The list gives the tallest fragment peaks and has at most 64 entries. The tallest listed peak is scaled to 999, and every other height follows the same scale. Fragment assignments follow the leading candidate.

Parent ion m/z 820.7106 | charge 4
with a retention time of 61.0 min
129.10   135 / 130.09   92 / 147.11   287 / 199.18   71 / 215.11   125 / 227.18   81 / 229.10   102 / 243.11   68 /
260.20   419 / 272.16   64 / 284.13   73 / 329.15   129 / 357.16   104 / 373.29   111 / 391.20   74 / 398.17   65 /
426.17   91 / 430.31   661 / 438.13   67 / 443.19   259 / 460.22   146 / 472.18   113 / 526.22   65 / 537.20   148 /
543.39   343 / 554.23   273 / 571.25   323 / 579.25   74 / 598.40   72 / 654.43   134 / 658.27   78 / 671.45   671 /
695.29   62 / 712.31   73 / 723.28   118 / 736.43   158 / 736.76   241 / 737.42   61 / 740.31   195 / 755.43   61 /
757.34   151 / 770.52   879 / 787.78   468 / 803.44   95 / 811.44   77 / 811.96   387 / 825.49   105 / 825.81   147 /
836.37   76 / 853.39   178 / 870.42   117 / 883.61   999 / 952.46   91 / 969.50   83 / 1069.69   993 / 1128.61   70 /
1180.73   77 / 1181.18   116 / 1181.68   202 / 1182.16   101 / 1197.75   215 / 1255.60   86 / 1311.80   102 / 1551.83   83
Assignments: -
Peptide candidates: unknown
Measured neutral mass: 3278.813 Da

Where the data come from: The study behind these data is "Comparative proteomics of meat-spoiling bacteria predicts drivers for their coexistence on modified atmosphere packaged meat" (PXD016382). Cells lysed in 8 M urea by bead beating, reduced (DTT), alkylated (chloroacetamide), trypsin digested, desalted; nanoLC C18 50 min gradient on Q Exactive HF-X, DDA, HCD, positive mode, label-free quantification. Sample conditions: material: bacterial cells; medium: meat simulation medium; time: exponential growth phase. Digestion protease: trypsin. Fragment spectra were generated by HCD and measured on Q Exactive HF-X.